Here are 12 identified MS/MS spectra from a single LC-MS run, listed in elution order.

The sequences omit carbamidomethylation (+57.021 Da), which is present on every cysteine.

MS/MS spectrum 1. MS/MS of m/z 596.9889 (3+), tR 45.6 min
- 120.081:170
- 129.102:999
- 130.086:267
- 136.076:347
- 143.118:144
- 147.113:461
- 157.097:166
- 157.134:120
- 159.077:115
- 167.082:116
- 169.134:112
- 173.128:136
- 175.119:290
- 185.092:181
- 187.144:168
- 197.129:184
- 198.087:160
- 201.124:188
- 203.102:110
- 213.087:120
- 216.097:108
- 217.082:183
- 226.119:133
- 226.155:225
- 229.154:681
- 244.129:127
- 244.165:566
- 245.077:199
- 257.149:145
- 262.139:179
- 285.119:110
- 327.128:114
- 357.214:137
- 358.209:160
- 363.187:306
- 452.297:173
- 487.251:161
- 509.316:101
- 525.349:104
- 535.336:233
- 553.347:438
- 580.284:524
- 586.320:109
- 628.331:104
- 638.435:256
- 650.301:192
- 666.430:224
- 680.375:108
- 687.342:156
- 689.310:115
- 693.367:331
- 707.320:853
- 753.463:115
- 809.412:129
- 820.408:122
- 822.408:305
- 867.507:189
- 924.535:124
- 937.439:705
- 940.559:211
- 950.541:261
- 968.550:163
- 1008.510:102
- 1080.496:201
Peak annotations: {"147.113": "y1", "262.139": "y2", "363.187": "y3", "650.301": "y6", "707.320": "y7", "820.408": "y8", "452.297": "b4", "553.347": "b5", "666.430": "b6", "753.463": "b7", "867.507": "b9", "968.550": "b10", "129.102": "y1-H2O", "130.086": "y1-NH3", "244.129": "y2-H2O", "689.310": "y7-H2O", "535.336": "b5-H2O", "950.541": "b10-H2O", "525.349": "a5", "638.435": "a6", "940.559": "a10", "198.087": "int GGT-H2O", "216.097": "int GGT"}
First choice: RPVVTISGGTIGGTETDK at M+1
How sure: 99%
Mods: none
Chemical formula: C75H130N22O28
Protein match: Lipoprotein, putative (TDE_1246, Q73NA9)
Order not shown by the fragments: R1-V4, G13-E15

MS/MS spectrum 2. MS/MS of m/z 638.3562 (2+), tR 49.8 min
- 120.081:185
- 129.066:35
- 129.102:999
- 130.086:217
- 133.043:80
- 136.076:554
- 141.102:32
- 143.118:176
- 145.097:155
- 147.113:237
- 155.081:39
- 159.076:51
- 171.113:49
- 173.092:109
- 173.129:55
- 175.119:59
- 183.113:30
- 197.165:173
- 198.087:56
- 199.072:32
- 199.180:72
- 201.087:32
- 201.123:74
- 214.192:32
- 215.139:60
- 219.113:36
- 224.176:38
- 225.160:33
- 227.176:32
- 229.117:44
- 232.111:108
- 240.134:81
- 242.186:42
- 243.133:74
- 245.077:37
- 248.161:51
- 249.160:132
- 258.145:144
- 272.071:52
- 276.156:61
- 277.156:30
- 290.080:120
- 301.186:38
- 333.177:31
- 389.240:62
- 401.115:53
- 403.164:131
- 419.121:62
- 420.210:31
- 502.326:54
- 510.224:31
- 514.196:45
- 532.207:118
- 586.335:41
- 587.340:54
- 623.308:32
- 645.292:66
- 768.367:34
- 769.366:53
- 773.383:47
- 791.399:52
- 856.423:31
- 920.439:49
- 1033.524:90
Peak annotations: {"147.113": "y1", "276.156": "y2", "389.240": "y3", "502.326": "y4", "791.399": "y6", "920.439": "y7", "1033.524": "y8", "242.186": "b2", "773.383": "b6", "129.102": "y1-H2O", "130.086": "y1-NH3", "258.145": "y2-H2O", "224.176": "b2-H2O", "225.160": "b2-NH3", "214.192": "a2", "133.043": "imm C(cam)"}
First choice: KIIECELLEK at M+1
How sure: 99%
Mods: only the fixed ones
Chemical formula: C56H99N13O18S
Protein match: cysteine-S-conjugate beta-lyase (TDE_1669, Q73M41)
Order not shown by the fragments: K1-I2, C5-E6

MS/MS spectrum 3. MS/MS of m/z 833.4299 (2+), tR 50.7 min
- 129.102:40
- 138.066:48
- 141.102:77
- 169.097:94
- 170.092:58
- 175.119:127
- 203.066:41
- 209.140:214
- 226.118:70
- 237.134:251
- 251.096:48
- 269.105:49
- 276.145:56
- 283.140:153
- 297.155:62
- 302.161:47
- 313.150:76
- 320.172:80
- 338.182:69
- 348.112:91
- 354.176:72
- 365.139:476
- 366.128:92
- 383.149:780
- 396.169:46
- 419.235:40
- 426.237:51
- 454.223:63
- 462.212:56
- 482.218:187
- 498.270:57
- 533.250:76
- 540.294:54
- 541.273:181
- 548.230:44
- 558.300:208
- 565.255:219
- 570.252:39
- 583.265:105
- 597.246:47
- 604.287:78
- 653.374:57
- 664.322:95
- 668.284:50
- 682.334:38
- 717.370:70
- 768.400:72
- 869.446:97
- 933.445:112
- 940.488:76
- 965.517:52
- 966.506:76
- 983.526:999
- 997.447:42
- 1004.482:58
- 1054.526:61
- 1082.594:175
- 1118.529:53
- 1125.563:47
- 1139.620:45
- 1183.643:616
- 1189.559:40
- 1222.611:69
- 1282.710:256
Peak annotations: {"175.119": "y1", "558.300": "y5", "983.526": "y9", "1082.594": "y10", "1183.643": "y11", "1282.710": "y12", "383.149": "b3", "482.218": "b4", "583.265": "b5", "682.334": "b6", "540.294": "y5-H2O", "541.273": "y5-NH3", "653.374": "y6-H2O", "768.400": "y7-NH3", "869.446": "y8-NH3", "965.517": "y9-H2O", "966.506": "y9-NH3", "365.139": "b3-H2O", "565.255": "b5-H2O", "664.322": "b6-H2O", "454.223": "a4", "209.140": "int HV-CO", "226.118": "int PQ", "237.134": "int HV", "269.105": "int MH", "297.155": "int PQA", "313.150": "int PTN", "320.172": "int HVT-H2O", "338.182": "int HVT", "426.237": "int PTNI"}
First choice: NMHVTVPTNIPQASR at M+1
How sure: 90%
Mods: none
Chemical formula: C70H117N23O22S
Protein match: Flagellar filament outer layer protein FlaA, putative (TDE_1408, Q73MU9)
Order not shown by the fragments: N1-H3, P7-I10, P11-S14

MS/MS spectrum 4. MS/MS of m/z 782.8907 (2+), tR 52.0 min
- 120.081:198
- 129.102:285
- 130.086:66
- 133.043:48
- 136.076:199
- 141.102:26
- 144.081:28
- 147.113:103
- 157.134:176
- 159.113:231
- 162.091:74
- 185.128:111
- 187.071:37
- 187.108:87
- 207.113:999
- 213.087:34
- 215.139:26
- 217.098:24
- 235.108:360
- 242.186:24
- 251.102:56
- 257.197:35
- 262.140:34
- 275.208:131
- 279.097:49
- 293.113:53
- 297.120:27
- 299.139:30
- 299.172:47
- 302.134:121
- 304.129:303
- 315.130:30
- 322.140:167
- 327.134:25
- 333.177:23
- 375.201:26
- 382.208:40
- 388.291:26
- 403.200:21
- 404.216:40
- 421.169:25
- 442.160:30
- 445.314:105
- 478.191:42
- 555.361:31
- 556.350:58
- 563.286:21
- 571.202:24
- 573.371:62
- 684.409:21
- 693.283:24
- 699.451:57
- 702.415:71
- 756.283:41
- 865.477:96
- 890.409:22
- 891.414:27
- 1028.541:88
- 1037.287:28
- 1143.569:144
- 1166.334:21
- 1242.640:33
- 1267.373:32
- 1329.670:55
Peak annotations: {"147.113": "y1", "275.208": "y2", "388.291": "y3", "445.314": "y4", "573.371": "y5", "702.415": "y6", "865.477": "y7", "1028.541": "y8", "1143.569": "y9", "1242.640": "y10", "1329.670": "y11", "235.108": "b2", "322.140": "b3", "129.102": "y1-H2O", "130.086": "y1-NH3", "257.197": "y2-H2O", "556.350": "y5-NH3", "684.409": "y6-H2O", "563.286": "y9-H2O(2+)", "217.098": "b2-H2O", "304.129": "b3-H2O", "403.200": "b4-H2O", "207.113": "a2", "159.113": "int SV-CO", "187.108": "int SV", "242.186": "int IK", "251.102": "int DY-CO", "279.097": "int DY", "293.113": "int YE", "297.120": "int EQG-H2O", "299.139": "int YY-CO", "299.172": "int QGI", "302.134": "int SVD", "315.130": "int EQG", "327.134": "int YY", "421.169": "int YEQ", "442.160": "int DYY", "478.191": "int YEQG", "571.202": "int DYYE", "120.081": "imm F", "136.076": "imm Y"}
First choice: SFSVDYYEQGIKK at M+1
How sure: 99%
Mods: none
Chemical formula: C72H106N16O23
Protein match: Iron compound ABC transporter, periplasmic iron compound-binding protein, putative (TDE_0748, Q73PP9)
Order not shown by the fragments: S1-F2

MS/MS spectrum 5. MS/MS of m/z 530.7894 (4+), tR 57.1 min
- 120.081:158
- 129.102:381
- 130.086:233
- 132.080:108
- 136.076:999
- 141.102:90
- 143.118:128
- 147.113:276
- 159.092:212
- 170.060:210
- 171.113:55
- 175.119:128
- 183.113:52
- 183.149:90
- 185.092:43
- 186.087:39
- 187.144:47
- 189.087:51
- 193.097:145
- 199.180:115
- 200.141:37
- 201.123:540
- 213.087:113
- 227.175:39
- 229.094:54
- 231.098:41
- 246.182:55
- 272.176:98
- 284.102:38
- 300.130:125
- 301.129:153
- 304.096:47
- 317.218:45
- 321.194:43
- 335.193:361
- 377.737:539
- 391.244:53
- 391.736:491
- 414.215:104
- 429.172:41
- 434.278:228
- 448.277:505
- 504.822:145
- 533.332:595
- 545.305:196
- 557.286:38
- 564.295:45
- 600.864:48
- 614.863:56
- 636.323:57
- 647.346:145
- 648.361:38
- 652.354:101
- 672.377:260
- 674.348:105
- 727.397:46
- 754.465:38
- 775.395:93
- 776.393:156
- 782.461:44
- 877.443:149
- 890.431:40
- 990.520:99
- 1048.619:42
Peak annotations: {"147.113": "y1", "246.182": "y2", "317.218": "y3", "545.305": "y5", "674.348": "y6", "775.395": "y7", "890.431": "y8", "335.193": "b5(2+)", "782.461": "b6", "391.736": "b6(2+)", "448.277": "b7(2+)", "504.822": "b8(2+)", "533.332": "b9(2+)", "614.863": "b10(2+)", "672.377": "b11(2+)", "129.102": "y1-H2O", "130.086": "y1-NH3", "652.354": "b5-NH3", "1048.619": "b9-NH3", "754.465": "a6", "143.118": "int LG-CO", "171.113": "int LG", "186.087": "int NA", "199.180": "int II-CO", "213.087": "int TE-H2O", "227.175": "int II", "229.094": "int NN", "231.098": "int TE", "300.130": "int NNA", "429.172": "int ENNA", "136.076": "imm Y", "776.393": "y7 isotope"}
First choice: RRIENIILGYDTENNAVK at M+2
How sure: 99%
Mods: none
Chemical formula: C91H152N28O30
Protein match: Formate--tetrahydrofolate ligase (fhs, Q73RR6)
Order not shown by the fragments: R1-N5

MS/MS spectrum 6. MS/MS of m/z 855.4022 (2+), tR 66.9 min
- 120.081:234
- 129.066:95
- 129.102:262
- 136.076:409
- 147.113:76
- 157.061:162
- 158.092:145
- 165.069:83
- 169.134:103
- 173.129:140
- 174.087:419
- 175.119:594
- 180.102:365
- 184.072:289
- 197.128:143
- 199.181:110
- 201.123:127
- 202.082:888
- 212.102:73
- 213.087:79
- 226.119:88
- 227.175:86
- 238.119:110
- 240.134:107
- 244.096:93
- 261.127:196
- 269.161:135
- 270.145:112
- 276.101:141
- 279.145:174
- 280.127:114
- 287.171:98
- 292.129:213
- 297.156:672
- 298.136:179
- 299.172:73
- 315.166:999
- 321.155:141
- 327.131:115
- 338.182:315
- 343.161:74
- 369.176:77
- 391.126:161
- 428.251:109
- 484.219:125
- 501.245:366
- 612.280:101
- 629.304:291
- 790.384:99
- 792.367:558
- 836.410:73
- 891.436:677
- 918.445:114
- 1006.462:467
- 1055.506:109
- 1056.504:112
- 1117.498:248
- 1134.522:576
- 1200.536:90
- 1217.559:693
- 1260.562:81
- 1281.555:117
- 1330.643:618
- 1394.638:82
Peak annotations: {"175.119": "y1", "338.182": "y2", "501.245": "y3", "629.304": "y4", "792.367": "y5", "891.436": "y6", "1006.462": "y7", "1134.522": "y8", "1281.555": "y9", "1394.638": "y10", "202.082": "b2", "315.166": "b3", "428.251": "b4", "158.092": "y1-NH3", "321.155": "y2-NH3", "484.219": "y3-NH3", "612.280": "y4-NH3", "1117.498": "y8-NH3", "1217.559": "y9-CH4SO", "1330.643": "y10-CH4SO", "184.072": "b2-H2O", "297.156": "b3-H2O", "298.136": "b3-NH3", "174.087": "a2", "287.171": "a3", "173.129": "int SI-CO", "199.181": "int IL-CO", "201.123": "int SI", "227.175": "int IL", "261.127": "int LM(ox)", "276.101": "int M(ox)Q", "292.129": "int YQ", "327.131": "int YY", "343.161": "int QDV", "391.126": "int M(ox)QD", "136.076": "imm Y"}
First choice: NSILM(ox)QDVYQYYR at M+1
How sure: 99%
Mods: oxidation on M5
Chemical formula: C76H113N19O24S
Protein match: Transcription elongation factor GreA (greA, Q73J81)
Order not shown by the fragments: N1-S2

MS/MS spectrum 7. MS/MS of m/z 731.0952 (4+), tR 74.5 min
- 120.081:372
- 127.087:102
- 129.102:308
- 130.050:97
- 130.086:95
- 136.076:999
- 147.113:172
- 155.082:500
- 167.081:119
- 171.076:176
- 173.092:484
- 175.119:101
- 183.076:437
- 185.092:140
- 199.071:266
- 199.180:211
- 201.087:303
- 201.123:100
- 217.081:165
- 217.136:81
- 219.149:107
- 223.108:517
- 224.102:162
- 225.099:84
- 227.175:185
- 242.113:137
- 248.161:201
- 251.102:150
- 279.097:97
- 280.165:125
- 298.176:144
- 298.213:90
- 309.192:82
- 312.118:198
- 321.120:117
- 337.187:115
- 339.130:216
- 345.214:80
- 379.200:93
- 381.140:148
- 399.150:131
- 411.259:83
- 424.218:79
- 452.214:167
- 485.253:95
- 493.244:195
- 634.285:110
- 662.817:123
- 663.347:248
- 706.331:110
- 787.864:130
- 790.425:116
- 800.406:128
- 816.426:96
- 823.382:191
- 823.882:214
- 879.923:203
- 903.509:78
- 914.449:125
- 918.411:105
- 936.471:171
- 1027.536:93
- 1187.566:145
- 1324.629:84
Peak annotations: {"147.113": "y1", "248.161": "y2", "379.200": "y3", "493.244": "y4", "663.347": "y6", "800.406": "y7", "914.449": "y8", "1027.536": "y9", "1187.566": "y10", "1324.629": "y11", "662.817": "y11(2+)", "706.331": "y12(2+)", "787.864": "y13(2+)", "823.382": "y14(2+)", "879.923": "y15(2+)", "936.471": "y16(2+)", "201.087": "b2", "129.102": "y1-H2O", "130.086": "y1-NH3", "183.076": "b2-H2O", "312.118": "b3-H2O", "399.150": "b4-H2O", "173.092": "a2", "127.087": "int GP-CO", "155.082": "int GP", "167.081": "int PS-H2O", "185.092": "int PS", "199.071": "int ES-H2O", "199.180": "int II-CO", "201.123": "int SI", "217.081": "int ES", "223.108": "int SY-CO", "224.102": "int GPS-H2O", "225.099": "int SH", "227.175": "int II", "242.113": "int GPS", "251.102": "int SY", "279.097": "int YD", "280.165": "int PSI-H2O", "298.176": "int PSI", "298.213": "int IIA", "411.259": "int PSII", "136.076": "imm Y", "823.882": "y14(2+) isotope"}
First choice: EAESYDGPSIIIAYSHCINHGINMTK at M+1
How sure: 99%
Mods: only the fixed ones
Chemical formula: C126H194N34O42S2
Protein match: Pyruvate ferredoxin/flavodoxin oxidoreductase family protein (TDE_0665, Q73PY0)
Order not shown by the fragments: E1-A2, E3-I10, G21-I22

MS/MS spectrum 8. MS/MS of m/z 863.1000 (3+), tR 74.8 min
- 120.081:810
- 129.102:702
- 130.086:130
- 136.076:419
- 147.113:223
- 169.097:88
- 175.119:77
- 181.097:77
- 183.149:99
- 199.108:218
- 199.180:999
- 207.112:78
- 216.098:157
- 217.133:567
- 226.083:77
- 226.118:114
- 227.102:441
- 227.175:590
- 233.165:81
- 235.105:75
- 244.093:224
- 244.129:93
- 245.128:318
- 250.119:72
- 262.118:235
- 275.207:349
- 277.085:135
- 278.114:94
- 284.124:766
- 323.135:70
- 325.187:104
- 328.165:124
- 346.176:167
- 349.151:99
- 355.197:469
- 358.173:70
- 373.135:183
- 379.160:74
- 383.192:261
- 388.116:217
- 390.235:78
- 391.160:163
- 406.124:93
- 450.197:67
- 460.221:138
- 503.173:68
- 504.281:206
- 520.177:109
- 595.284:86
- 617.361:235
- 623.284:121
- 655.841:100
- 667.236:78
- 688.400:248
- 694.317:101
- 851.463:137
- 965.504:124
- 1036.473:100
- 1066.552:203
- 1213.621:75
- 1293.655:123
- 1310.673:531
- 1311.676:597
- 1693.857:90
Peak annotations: {"147.113": "y1", "275.207": "y2", "390.235": "y3", "504.281": "y4", "617.361": "y5", "688.400": "y6", "851.463": "y7", "965.504": "y8", "1066.552": "y9", "1213.621": "y10", "1310.673": "y11", "655.841": "y11(2+)", "227.175": "b2", "129.102": "y1-H2O", "130.086": "y1-NH3", "244.129": "y4-NH3(2+)", "1293.655": "y11-NH3", "199.180": "a2", "199.108": "int PE-CO", "216.098": "int TN", "217.133": "int PF-CO", "226.083": "int NE-H2O", "227.102": "int PE", "244.093": "int NE", "245.128": "int PF", "250.119": "int NY-CO", "262.118": "int FN", "277.085": "int EM(ox)", "278.114": "int NY", "284.124": "int PEG", "328.165": "int PFT-H2O", "346.176": "int PFT", "349.151": "int NYA", "358.173": "int NDK", "373.135": "int NEE", "379.160": "int TNY", "383.192": "int PEGV", "391.160": "int FNE", "450.197": "int TNYA", "460.221": "int PFTN", "623.284": "int PFTNY", "694.317": "int PFTNYA", "120.081": "imm F", "136.076": "imm Y", "1311.676": "y11 isotope"}
First choice: ILFNEEM(ox)PEGVPFTNYALNDKK at M+2
How sure: 85%
Could also be: something else, 15%
Mods: oxidation on M7
Chemical formula: C117H177N27O37S
Protein match: DNA-directed RNA polymerase subunit beta' (rpoC, Q73JJ8)
Order not shown by the fragments: F3-V11

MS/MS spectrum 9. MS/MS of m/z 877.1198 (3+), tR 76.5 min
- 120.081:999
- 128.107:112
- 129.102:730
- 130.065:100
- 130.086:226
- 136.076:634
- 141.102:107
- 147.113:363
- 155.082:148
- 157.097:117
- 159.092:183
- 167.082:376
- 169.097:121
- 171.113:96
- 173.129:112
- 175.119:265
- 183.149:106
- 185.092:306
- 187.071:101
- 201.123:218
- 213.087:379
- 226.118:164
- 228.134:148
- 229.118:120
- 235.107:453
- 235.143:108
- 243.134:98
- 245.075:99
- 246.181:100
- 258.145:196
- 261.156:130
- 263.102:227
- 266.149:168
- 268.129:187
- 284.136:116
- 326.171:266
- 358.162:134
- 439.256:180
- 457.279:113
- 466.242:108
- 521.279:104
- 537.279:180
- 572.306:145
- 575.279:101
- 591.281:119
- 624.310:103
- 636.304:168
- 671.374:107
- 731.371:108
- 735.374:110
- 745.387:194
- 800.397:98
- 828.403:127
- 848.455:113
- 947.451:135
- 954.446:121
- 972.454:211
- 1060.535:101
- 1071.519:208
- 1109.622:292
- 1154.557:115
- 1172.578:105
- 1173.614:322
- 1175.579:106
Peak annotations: {"147.113": "y1", "261.156": "y2", "521.279": "y4", "636.304": "y5", "735.374": "y6", "848.455": "y7", "1173.614": "y10", "228.134": "b2", "466.242": "b4", "537.279": "b5", "624.310": "b6", "828.403": "b8", "972.454": "b10", "1071.519": "b11", "1172.578": "b12", "129.102": "y1-H2O", "130.086": "y1-NH3", "457.279": "y4-CH4SO", "572.306": "y5-CH4SO", "671.374": "y6-CH4SO", "1109.622": "y10-CH4SO", "954.446": "b10-H2O", "1154.557": "b12-H2O", "1175.579": "b23-H2O(2+)", "258.145": "int GVT", "326.171": "int PDI", "439.256": "int PDIL", "120.081": "imm F"}
First choice: LNTHASGFSGVTPSVPDILVDM(ox)LNK at M+1
How sure: 99%
Mods: oxidation on M22
Chemical formula: C115H186N30O38S
Protein match: Histidine ammonia-lyase (hutH, Q73Q56)
Order not shown by the fragments: L1-N2, T3-H4, G7-F8, S9-G10, P13-V15, P16-I18, M22-L23

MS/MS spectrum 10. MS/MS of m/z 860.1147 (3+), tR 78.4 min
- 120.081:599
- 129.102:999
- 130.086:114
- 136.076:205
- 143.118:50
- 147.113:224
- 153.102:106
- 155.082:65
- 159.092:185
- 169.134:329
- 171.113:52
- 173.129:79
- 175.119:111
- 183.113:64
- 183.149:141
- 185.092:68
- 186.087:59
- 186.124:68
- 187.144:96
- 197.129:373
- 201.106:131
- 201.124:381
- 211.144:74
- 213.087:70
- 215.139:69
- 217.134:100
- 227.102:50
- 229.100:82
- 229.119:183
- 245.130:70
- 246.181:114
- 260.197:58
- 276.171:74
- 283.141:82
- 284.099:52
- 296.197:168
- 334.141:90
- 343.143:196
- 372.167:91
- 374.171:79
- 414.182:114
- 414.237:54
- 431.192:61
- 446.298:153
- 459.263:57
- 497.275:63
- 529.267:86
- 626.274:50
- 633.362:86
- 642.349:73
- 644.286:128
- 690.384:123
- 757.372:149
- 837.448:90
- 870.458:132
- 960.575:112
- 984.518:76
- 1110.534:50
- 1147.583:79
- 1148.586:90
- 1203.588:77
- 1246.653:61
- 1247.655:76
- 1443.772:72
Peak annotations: {"147.113": "y1", "246.181": "y2", "173.129": "y3(2+)", "446.298": "y4", "960.575": "y10", "229.119": "b2", "529.267": "b5", "644.286": "b6", "757.372": "b7", "870.458": "b8", "1203.588": "b11", "129.102": "y1-H2O", "130.086": "y1-NH3", "215.139": "y4-NH3(2+)", "626.274": "b6-H2O", "201.124": "a2", "334.141": "int FAD", "343.143": "int PMN", "414.182": "int PMNA", "414.237": "int LDGK", "431.192": "int FADP", "120.081": "imm F"}
First choice: DLDGKDLIFADPMNATGGSLVTVVK at M+2
How sure: 85%
Could also be: something else, 15%
Mods: none
Chemical formula: C113H186N28O38S
Protein match: Phosphoribosyl transferase domain protein (TDE_1612, Q73M97)
Order not shown by the fragments: D1-L2, D3-K5, F9-D11, P12-A15, T16-V21

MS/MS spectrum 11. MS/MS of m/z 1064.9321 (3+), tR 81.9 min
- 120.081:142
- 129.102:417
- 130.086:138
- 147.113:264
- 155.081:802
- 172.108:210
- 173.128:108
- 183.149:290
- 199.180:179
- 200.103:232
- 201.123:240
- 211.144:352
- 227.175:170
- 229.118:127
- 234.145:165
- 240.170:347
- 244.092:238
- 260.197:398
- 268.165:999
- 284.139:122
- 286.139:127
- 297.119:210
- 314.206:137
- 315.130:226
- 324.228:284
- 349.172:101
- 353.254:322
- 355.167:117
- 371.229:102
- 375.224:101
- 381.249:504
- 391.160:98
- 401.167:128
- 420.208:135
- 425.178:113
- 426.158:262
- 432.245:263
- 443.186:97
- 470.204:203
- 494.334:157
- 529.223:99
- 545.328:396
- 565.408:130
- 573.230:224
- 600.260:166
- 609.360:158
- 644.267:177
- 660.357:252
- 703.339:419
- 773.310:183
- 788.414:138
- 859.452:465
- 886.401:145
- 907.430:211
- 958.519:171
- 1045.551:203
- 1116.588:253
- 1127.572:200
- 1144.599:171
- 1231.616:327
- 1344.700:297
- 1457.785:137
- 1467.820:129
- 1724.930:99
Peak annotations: {"147.113": "y1", "260.197": "y2", "375.224": "y3", "432.245": "y4", "545.328": "y5", "660.357": "y6", "788.414": "y7", "859.452": "y8", "958.519": "y9", "1045.551": "y10", "1116.588": "y11", "1231.616": "y12", "1344.700": "y13", "1457.785": "y14", "1724.930": "y17", "200.103": "b2", "443.186": "b4", "1144.599": "b10", "1467.820": "b13", "129.102": "y1-H2O", "130.086": "y1-NH3", "297.119": "b3-NH3", "425.178": "b4-H2O", "426.158": "b4-NH3", "573.230": "b5-NH3", "644.267": "b6-NH3", "773.310": "b7-NH3", "886.401": "b8-NH3", "1127.572": "b10-NH3", "172.108": "a2", "155.081": "int PG", "183.149": "int LP-CO", "199.180": "int IL-CO", "201.123": "int ID-CO", "211.144": "int LP", "227.175": "int IL", "229.118": "int ID", "244.092": "int NE", "268.165": "int LPG", "286.139": "int DLG", "315.130": "int ANE", "324.228": "int LPI", "371.229": "int ELK", "381.249": "int ILPG", "391.160": "int NEF", "401.167": "int DLGD", "494.334": "int PGIII", "609.360": "int PGIIID", "120.081": "imm F"}
First choice: QANEFAELKLPILPGIIIDASVAQDLGDIK at M+1
How sure: 90%
Mods: none
Chemical formula: C145H239N35O45
Protein match: Pyruvate, phosphate dikinase (TDE_0844, Q73PF5)
Order not shown by the fragments: Q1-A2, N3-E4, F5-L10, P11-L13, P14-I16

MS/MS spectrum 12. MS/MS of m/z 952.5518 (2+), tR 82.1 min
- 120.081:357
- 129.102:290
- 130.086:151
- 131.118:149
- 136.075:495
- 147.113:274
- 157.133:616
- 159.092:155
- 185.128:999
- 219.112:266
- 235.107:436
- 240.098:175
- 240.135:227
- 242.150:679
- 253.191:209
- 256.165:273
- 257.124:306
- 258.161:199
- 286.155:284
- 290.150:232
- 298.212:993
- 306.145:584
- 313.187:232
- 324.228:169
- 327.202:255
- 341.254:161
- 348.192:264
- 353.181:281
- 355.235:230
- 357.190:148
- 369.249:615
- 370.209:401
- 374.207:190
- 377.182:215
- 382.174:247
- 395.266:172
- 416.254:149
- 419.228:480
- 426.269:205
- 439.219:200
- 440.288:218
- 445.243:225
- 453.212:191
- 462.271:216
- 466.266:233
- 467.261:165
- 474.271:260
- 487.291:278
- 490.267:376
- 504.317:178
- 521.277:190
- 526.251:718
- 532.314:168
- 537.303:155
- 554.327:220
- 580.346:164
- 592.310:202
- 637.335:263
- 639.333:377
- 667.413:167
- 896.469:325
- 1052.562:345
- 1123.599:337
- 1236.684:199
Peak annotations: {"147.113": "y1", "439.219": "y3", "526.251": "y4", "639.333": "y5", "896.469": "y8", "1052.562": "y10", "1123.599": "y11", "1236.684": "y12", "185.128": "b2", "298.212": "b3", "426.269": "b4", "554.327": "b5", "667.413": "b6", "129.102": "y1-H2O", "130.086": "y1-NH3", "537.303": "b5-NH3", "157.133": "a2", "242.150": "int LAG", "355.235": "int ILQ", "370.209": "int LQQ", "136.075": "imm Y"}
First choice: AILQQLLAGVGTVISYEK at M+1
How sure: 99%
Mods: none
Chemical formula: C87H147N21O26
Order not shown by the fragments: A1-I2, G9-V10, G11-V13, Y16-E17

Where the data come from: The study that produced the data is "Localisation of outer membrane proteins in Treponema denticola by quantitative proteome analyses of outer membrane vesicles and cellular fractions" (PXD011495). Source species: Treponema denticola ATCC 35405. The protease used was trypsin. Instrument for these spectra: Q Exactive.